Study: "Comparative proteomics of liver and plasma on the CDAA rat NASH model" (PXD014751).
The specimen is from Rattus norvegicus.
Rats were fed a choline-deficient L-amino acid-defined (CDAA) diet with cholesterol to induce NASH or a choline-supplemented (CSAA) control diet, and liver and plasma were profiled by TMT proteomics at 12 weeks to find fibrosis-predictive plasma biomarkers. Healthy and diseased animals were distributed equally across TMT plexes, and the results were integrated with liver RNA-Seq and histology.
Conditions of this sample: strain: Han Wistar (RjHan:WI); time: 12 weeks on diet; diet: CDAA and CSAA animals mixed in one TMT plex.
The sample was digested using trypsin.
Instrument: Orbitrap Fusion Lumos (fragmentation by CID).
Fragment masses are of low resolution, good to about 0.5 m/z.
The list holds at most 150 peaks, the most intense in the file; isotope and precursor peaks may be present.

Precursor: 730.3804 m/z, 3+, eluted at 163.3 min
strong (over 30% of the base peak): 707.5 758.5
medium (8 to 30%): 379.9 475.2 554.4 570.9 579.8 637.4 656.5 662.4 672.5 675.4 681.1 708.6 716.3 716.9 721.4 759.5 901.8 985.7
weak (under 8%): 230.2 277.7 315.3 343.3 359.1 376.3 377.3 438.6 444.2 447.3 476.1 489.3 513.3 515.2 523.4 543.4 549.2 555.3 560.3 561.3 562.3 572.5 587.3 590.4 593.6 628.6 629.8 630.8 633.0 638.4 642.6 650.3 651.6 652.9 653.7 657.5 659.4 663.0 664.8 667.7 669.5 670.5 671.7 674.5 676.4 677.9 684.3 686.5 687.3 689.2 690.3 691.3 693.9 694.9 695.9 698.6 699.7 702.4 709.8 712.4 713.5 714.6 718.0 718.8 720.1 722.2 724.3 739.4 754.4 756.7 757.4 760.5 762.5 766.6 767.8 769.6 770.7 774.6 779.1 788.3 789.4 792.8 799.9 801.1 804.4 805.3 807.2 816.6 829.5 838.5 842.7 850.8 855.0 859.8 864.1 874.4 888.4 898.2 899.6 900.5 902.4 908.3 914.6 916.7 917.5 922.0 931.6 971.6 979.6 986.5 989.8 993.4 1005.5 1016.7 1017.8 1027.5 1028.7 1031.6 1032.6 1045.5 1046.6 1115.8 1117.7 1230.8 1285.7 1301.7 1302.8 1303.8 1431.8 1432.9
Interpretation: (tmt)-EGVC(cam)PEGSIDSAPVK(tmt)W (prob. 99%)
Molecular formula: C91[13C]8H155N21[15N]2O30S | Specificity: one end was not made by the enzyme
Marked peaks: 562.3 -> y2 +K(tmt)W; 758.5 -> y4 +PV; 379.9 -> y4++; 916.7 -> y6 +SA; 1031.6 -> y7 +D; 515.2 -> b3 +(tmt)-EGV; 675.4 -> b4 +C(cam); 1045.5 -> b8; 579.8 -> b9++ +I; 637.4 -> b10++ +D; 681.1 -> b11++ +S; 1431.8 -> b12 +A; 716.3 -> b12++; 570.9 -> b9-H2O++; 707.5 -> b12-H2O++; 759.5 -> y4 isotope; 1032.6 -> y7 isotope; 1046.6 -> b8 isotope; 1432.9 -> b12 isotope